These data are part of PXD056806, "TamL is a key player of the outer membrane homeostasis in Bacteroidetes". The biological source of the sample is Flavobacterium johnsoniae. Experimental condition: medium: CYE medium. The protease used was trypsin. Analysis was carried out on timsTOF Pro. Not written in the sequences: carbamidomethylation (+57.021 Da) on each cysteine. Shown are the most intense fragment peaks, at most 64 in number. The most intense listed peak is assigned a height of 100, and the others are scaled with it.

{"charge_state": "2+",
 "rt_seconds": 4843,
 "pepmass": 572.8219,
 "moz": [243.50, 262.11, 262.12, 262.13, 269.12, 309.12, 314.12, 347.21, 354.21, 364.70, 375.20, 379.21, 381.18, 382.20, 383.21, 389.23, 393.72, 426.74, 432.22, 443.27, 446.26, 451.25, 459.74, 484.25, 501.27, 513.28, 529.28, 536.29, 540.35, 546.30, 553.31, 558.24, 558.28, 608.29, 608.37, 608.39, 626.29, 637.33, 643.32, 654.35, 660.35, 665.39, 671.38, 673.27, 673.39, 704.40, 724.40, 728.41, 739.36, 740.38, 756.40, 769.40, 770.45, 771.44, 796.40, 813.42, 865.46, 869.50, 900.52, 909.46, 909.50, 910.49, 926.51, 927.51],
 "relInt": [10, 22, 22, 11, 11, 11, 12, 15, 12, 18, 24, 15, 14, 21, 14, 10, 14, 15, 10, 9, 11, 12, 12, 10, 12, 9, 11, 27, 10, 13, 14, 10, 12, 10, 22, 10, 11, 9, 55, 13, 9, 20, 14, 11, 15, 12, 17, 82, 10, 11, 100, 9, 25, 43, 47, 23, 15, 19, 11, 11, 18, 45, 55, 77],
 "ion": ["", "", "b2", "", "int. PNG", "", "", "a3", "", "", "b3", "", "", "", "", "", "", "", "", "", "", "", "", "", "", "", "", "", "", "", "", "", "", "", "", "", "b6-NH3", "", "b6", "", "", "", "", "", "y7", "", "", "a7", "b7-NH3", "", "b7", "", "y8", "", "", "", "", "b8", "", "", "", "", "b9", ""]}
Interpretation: FNLPNGLLGIS [0.99]
Formula: C53H85N13O15
Theoretical neutral mass: 1143.6288 Da
Precursor mass error: +0.4 ppm
Protein: DUF3570 domain-containing protein (SAMN05444388_12510, A0A1M5W928)
Residues: 352-362
Observed mass: 1143.629 Da
Cleavage: one end was not made by the enzyme
Residues the ladder does not order: F1-N2, N5-G6, I10-S11